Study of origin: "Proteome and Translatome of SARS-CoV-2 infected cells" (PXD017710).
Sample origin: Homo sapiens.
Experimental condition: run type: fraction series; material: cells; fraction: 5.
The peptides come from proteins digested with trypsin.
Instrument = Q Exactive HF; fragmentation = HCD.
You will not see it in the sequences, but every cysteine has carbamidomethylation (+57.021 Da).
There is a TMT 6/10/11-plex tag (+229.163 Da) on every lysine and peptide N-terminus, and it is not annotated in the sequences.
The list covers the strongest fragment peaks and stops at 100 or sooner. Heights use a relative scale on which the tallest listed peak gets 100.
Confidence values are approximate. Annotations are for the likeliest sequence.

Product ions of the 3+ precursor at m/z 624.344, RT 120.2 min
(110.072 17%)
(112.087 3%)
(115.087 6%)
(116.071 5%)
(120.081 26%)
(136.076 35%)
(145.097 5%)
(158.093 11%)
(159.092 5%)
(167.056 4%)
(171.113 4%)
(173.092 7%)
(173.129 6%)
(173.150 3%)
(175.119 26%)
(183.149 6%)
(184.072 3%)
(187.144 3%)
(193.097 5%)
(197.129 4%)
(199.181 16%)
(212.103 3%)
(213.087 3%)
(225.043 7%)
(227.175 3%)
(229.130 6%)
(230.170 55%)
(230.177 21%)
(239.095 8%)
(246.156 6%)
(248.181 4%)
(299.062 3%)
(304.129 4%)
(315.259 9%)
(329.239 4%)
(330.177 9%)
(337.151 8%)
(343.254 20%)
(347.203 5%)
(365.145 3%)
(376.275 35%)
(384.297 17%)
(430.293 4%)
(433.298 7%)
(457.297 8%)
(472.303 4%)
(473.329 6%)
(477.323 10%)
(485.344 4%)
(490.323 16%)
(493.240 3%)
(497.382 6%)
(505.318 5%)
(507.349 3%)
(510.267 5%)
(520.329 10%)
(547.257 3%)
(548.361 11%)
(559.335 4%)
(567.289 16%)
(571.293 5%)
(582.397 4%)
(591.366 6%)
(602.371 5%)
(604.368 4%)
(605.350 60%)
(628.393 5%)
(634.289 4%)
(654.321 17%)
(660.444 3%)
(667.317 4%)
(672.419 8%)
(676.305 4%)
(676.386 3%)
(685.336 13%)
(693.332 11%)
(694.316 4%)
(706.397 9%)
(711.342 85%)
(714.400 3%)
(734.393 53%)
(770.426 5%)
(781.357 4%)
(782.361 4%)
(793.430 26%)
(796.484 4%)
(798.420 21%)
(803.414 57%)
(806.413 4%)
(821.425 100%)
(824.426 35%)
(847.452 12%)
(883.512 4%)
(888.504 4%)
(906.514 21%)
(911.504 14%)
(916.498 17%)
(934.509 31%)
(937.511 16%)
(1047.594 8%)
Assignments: 175.119 is y1 +R, 246.156 is y2 +A, 347.203 is y3 +T, 510.267 is y4 +Y, 567.289 is y5 +G, 654.321 is y6 +S, 711.342 is y7 +G, 824.426 is y8 +I, 937.511 is y9 +L, 343.254 is b1 +L, 490.323 is b2 +F, 605.350 is b3 +D, 734.393 is b4 +E, 821.425 is b5 +S, 934.509 is b6 +I, 1047.594 is b7 +L, 158.093 is y1-NH3, 229.130 is y2-NH3, 330.177 is y3-NH3, 493.240 is y4-NH3, 693.332 is y7-H2O, 694.316 is y7-NH3, 806.413 is y8-H2O, 803.414 is b5-H2O, 916.498 is b6-H2O, 315.259 is a1, 706.397 is a4, 793.430 is a5, 906.514 is a6, 145.097 is TA-CO internal, 171.113 is IG internal, 173.092 is TA internal, 199.181 is IL-CO internal, 227.175 is IL internal, 365.145 is GSGY internal, 112.087 is immonium R-NH3, 120.081 is immonium F, 136.076 is immonium Y, 230.170 is intact tag
Call: LFDESILIGSGYTAR (99%)
PTMs: only the fixed ones | Calculated mass: 1870.0039 Da | Source protein: Transformation/transcription domain-associated protein (TRRAP, Q9Y4A5) | Residues: 354-368 | Taxon: Homo sapiens | Precursor neutral mass: 1870.010 Da | Residues the ladder does not order: none